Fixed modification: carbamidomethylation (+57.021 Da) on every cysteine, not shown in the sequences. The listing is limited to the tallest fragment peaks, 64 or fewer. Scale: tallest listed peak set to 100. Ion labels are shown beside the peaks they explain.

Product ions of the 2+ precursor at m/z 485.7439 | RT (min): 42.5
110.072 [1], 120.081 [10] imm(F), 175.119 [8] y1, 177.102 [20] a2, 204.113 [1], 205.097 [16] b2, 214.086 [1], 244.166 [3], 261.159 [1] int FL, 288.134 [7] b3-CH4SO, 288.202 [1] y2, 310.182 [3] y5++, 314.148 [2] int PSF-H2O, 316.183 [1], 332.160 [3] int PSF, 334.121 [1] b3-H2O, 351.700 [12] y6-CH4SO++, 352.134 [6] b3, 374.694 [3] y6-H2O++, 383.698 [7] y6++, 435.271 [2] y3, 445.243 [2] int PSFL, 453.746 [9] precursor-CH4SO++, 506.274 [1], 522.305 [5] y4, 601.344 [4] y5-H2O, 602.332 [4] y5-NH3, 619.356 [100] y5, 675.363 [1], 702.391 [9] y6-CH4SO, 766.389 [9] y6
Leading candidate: GFM(ox)PSFLR (99%)
Calculated mass: 969.4742 Da; Explained intensity: 96%; Observed mass: 969.473 Da; Residues the ladder does not order: G1-F2

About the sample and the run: Sample organism: Homo sapiens. Protease used: trypsin. Which fragmentation method? HCD.